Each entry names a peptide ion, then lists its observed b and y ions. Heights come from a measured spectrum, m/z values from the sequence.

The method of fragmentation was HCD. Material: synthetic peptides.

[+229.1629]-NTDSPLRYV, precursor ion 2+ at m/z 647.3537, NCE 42
281.15	0.140 <y2>
344.21	0.210 <b1>
437.25	0.180 <y3>
445.26	0.130 <b2>
507.28	0.180 <b7++>
560.29	0.950 <b3>
588.81	0.040 <b8++>
647.32	1.000 <b4>
734.42	0.840 <y6>
744.37	0.060 <b5>
849.45	0.040 <y7>
857.46	0.150 <b6>
950.49	0.050 <y8>

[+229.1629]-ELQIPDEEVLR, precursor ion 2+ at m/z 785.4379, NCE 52
175.12	0.780 <y1>
288.20	0.090 <y2>
359.21	1.000 <b1>
387.27	0.090 <y3>
472.30	0.400 <b2>
516.31	0.040 <y4>
600.36	0.410 <b3>
645.36	0.070 <y5>
713.44	0.040 <b4>
857.44	0.010 <y7>
925.52	0.010 <b6>

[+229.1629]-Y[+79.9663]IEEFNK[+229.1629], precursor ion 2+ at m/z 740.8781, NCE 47
376.28	0.310 <y1>
473.20	1.000 <b1>
490.32	0.210 <y2>
586.28	0.190 <b2>
637.39	0.130 <y3>
715.33	0.310 <b3>
766.43	0.050 <y4>
844.37	0.160 <b4>
895.47	0.050 <y5>
991.44	0.020 <b5>

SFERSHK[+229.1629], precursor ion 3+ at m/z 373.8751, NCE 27
235.11	0.040 <b2>
257.17	0.070 <y2++>
300.69	0.040 <y3++>
372.67	0.010 <b6++>
376.28	0.360 <y1>
378.74	0.180 <y4++>
443.26	1.000 <y5++>
513.33	0.050 <y2>
516.79	0.560 <y6++>
520.25	0.030 <b4>
600.37	0.060 <y3>
607.28	0.020 <b5>

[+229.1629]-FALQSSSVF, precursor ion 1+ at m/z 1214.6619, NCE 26
377.24	0.100 <b1>
448.28	0.190 <b2>
561.36	0.300 <b3>
654.31	0.020 <y6>
689.42	0.450 <b4>
776.45	0.340 <b5>
863.48	0.330 <b6>
950.51	0.570 <b7>
1049.58	1.000 <b8>

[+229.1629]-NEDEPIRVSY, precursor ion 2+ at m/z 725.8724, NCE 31
182.08	0.040 <y1>
269.11	0.090 <y2>
344.21	0.090 <b1>
368.18	0.010 <y3>
473.26	0.130 <b2>
524.28	0.040 <y4>
542.29	0.320 <b7++>
588.28	0.890 <b3>
591.82	0.060 <b8++>
635.34	0.140 <b9++>
637.37	0.010 <y5>
717.33	1.000 <b4>
734.42	0.570 <y6>
814.38	0.050 <b5>
863.46	0.790 <y7>
927.46	0.160 <b6>
978.49	0.140 <y8>
1107.53	0.080 <y9>

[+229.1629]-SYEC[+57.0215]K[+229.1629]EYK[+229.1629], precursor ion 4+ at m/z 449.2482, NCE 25
270.17	0.050 <y2++>
334.69	0.010 <y3++>
376.28	0.820 <y1>
395.89	0.090 <y5+++>
438.91	0.060 <y6+++>
480.27	1.000 <b2>
513.32	0.760 <y4++>
539.34	0.600 <y2>
563.80	0.160 <b5++>
593.34	0.750 <y5++>
609.31	0.260 <b3>
628.32	0.150 <b6++>
657.86	0.570 <y6++>
668.38	0.420 <y3>

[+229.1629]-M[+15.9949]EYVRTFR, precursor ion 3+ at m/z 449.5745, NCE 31
175.12	0.400 <y1>
212.12	0.010 <y3++>
290.17	0.040 <y4++>
322.19	0.160 <y2>
339.71	0.090 <y5++>
377.21	0.080 <b1>
421.24	1.000 <y6++>
423.24	0.500 <y3>
462.74	0.050 <b5++>
485.76	0.330 <y7++>
506.25	0.430 <b2>
513.27	0.190 <b6++>
586.80	0.090 <b7++>
669.31	0.200 <b3>
768.38	0.030 <b4>

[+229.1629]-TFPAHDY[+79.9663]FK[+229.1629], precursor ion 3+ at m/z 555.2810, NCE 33
331.22	0.080 <b1>
376.28	0.350 <y1>
392.22	0.310 <b5++>
441.20	0.100 <y4++>
449.73	0.570 <b6++>
478.29	0.330 <b2>
509.73	0.650 <y5++>
523.34	0.370 <y2>
545.25	0.040 <y6++>
571.25	0.370 <b7++>
575.34	0.040 <b3>
593.78	0.210 <y7++>
644.78	0.060 <b8++>
646.38	1.000 <b4>
667.31	0.050 <y8++>
766.37	0.270 <y3>
783.44	0.100 <b5>
881.40	0.550 <y4>
898.46	0.010 <b6>
1018.46	0.030 <y5>

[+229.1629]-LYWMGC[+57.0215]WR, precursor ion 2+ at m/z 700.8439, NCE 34
175.12	0.100 <y1>
343.25	1.000 <b1>
361.20	0.020 <y2>
506.32	0.100 <b2>
578.25	0.040 <y4>
692.40	0.120 <b3>
709.29	0.050 <y5>
823.44	0.050 <b4>
880.46	0.040 <b5>
895.37	0.060 <y6>
1040.49	0.050 <b6>
1058.43	0.110 <y7>
1226.57	0.010 <b7>

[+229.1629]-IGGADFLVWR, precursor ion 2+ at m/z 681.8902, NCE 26
175.12	0.380 <y1>
343.25	0.440 <b1>
361.20	0.060 <y2>
400.28	0.070 <b2>
457.30	0.020 <b3>
460.27	0.030 <y3>
528.33	0.040 <b4>
573.35	0.020 <y4>
643.36	1.000 <b5>
720.42	0.860 <y5>
790.43	0.090 <b6>
903.51	0.150 <b7>
1002.58	0.270 <b8>
1020.53	0.270 <y9>
1188.66	0.090 <b9>